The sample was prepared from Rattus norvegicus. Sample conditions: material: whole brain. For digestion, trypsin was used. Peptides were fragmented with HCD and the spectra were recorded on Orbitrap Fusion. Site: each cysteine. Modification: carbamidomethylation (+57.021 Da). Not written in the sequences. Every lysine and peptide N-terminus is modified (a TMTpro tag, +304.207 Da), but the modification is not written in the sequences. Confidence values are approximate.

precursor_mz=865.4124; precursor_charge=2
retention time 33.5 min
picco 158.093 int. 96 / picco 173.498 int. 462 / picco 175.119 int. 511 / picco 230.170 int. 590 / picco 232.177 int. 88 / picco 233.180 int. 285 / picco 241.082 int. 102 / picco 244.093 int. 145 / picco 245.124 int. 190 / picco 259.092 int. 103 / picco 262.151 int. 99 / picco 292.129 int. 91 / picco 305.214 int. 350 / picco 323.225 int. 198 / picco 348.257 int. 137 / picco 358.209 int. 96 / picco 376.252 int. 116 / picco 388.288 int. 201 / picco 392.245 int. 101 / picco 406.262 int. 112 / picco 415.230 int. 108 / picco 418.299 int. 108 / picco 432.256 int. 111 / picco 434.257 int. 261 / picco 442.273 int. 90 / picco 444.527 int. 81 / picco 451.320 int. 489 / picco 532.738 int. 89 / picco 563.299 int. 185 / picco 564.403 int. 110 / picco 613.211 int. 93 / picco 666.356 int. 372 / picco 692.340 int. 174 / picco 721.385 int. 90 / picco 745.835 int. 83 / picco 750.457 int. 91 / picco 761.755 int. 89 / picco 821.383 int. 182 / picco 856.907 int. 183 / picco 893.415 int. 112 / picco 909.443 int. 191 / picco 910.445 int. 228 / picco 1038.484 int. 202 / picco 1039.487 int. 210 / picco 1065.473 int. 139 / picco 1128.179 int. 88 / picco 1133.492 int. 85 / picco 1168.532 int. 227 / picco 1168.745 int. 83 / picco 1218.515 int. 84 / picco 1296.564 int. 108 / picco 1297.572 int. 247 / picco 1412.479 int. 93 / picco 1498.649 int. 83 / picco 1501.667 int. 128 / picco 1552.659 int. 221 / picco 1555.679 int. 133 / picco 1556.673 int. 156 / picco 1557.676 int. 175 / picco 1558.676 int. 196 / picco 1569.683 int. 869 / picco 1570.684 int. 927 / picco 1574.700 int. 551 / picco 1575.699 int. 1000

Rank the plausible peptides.
EEEENESFGLSR
Conf.: confident

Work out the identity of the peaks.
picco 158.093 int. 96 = y1-NH3 / picco 173.498 int. 462 = ? / picco 175.119 int. 511 = y1 / picco 230.170 int. 590 = ? / picco 232.177 int. 88 = ? / picco 233.180 int. 285 = ? / picco 241.082 int. 102 = ? / picco 244.093 int. 145 = ? / picco 245.124 int. 190 = y2-NH3 / picco 259.092 int. 103 = ? / picco 262.151 int. 99 = y2 / picco 292.129 int. 91 = int SFG / picco 305.214 int. 350 = cleaved tag / picco 323.225 int. 198 = ? / picco 348.257 int. 137 = ? / picco 358.209 int. 96 = y3-NH3 / picco 376.252 int. 116 = ? / picco 388.288 int. 201 = ? / picco 392.245 int. 101 = ? / picco 406.262 int. 112 = a1 / picco 415.230 int. 108 = y4-NH3 / picco 418.299 int. 108 = ? / picco 432.256 int. 111 = y4 / picco 434.257 int. 261 = b1 / picco 442.273 int. 90 = ? / picco 444.527 int. 81 = ? / picco 451.320 int. 489 = ? / picco 532.738 int. 89 = ? / picco 563.299 int. 185 = b2 / picco 564.403 int. 110 = ? / picco 613.211 int. 93 = ? / picco 666.356 int. 372 = y6 / picco 692.340 int. 174 = b3 / picco 721.385 int. 90 = ? / picco 745.835 int. 83 = ? / picco 750.457 int. 91 = ? / picco 761.755 int. 89 = ? / picco 821.383 int. 182 = b4 / picco 856.907 int. 183 = precursor-NH3²⁺ / picco 893.415 int. 112 = ? / picco 909.443 int. 191 = y8 / picco 910.445 int. 228 = ? / picco 1038.484 int. 202 = y9 / picco 1039.487 int. 210 = y9 M+1 / picco 1065.473 int. 139 = ? / picco 1128.179 int. 88 = ? / picco 1133.492 int. 85 = b7-H2O / picco 1168.532 int. 227 = ? / picco 1168.745 int. 83 = ? / picco 1218.515 int. 84 = ? / picco 1296.564 int. 108 = y11 / picco 1297.572 int. 247 = ? / picco 1412.479 int. 93 = ? / picco 1498.649 int. 83 = ? / picco 1501.667 int. 128 = ? / picco 1552.659 int. 221 = ? / picco 1555.679 int. 133 = ? / picco 1556.673 int. 156 = ? / picco 1557.676 int. 175 = ? / picco 1558.676 int. 196 = ? / picco 1569.683 int. 869 = ? / picco 1570.684 int. 927 = ? / picco 1574.700 int. 551 = ? / picco 1575.699 int. 1000 = ?

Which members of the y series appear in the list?
y1, y2, y4, y6, y8, y9 and y11.

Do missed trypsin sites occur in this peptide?
No site was missed.

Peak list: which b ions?
b1, b2, b3 and b4.